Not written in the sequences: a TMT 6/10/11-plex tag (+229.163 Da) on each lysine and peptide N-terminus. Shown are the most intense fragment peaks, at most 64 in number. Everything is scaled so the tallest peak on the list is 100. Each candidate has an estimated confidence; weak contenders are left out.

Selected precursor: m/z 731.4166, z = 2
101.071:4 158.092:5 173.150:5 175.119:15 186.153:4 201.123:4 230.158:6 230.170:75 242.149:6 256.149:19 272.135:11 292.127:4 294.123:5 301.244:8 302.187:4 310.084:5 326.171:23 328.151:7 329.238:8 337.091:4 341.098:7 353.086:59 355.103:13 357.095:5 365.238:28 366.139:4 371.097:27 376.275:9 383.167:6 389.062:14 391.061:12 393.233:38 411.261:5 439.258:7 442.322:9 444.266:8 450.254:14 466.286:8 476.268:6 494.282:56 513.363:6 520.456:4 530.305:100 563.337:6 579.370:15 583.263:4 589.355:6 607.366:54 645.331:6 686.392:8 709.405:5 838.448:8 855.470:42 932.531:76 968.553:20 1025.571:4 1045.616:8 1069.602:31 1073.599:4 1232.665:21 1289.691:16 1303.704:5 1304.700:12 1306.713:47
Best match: YTLPLDIQNR
Match confidence: confident, 99%
Elemental formula: C63[13C]4H109N16[15N]O19
Monoisotopic mass: 1460.8190 Da
Precursor error: -0.3 ppm
Share of listed intensity explained: 61%
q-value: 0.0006
Protein's organism: Canis lupus
Order not shown by the fragments: P4-L5, Q8-N9
Labelled peaks: 101.071: immonium Q, 158.092: y1-NH3, 175.119: y1, 230.170: whole tag, 242.149: internal-IQ, 272.135: y2-NH3, 326.171: internal-PLD, 365.238: a1, 393.233: b1, 439.258: internal-LPLD, 466.286: a2, 476.268: b2-H2O, 494.282: b2, 530.305: y4, 579.370: a3, 589.355: b3-H2O, 607.366: b3, 645.331: y5, 838.448: y7-NH3, 855.470: y7, 932.531: b6, 968.553: y8, 1045.616: b7, 1069.602: y9

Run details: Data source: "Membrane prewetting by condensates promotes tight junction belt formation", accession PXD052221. This one is from Canis lupus familiaris. Experimental condition: strain: MDCK-II. For digestion, trypsin was used. Measured on Orbitrap Fusion Lumos.